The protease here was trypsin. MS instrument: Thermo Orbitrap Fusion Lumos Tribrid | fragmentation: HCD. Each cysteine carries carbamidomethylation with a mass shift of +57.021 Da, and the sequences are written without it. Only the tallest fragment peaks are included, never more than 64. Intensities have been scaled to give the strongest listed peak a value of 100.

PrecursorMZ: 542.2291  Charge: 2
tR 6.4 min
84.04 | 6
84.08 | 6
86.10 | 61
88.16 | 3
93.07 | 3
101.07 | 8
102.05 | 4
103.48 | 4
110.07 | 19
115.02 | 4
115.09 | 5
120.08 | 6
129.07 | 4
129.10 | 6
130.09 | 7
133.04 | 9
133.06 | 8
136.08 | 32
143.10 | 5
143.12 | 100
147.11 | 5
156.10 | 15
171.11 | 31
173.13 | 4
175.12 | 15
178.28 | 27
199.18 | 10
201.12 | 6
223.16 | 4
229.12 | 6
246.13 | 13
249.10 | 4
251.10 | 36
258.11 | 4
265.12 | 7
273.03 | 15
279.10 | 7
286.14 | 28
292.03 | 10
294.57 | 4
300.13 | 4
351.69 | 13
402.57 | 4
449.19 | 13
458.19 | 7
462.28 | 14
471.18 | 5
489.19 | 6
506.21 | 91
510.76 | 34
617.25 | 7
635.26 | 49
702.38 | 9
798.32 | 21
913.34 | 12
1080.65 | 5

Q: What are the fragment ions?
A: 175.12: y1+ +R | 449.19: y4+ +GGC | 506.21: y5+ +G | 798.32: y7+ +YE | 913.34: y8+ +D | 171.11: b2+ +GL | 286.14: b3+ +D | 489.19: y5-NH3+ | 617.25: b6-H2O+ | 143.12: a2+ | 201.12: internal LD-CO | 229.12: internal LD | 251.10: internal DY-CO | 279.10: internal DY | 84.04: immonium E-H2O | 86.10: immonium L/I | 102.05: immonium E | 133.04: immonium C(cam) | 136.08: immonium Y

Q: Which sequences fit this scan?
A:
#1 GLDYEGGGCR - 99%

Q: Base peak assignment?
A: That peak, m/z 143.12, is a2+: the first 2 residues (GL), charge 1+, minus CO.

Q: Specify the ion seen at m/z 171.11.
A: m/z 171.11 corresponds to b2+, i.e. the first 2 residues (GL), charge 1+.

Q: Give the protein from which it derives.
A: Multifunctional procollagen lysine hydroxylase and glycosyltransferase LH3 (PLOD3, O60568), residues 683 to 692.

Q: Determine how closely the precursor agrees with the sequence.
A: The calculated m/z equals 542.2298; accordingly, the error equals -1.3 ppm.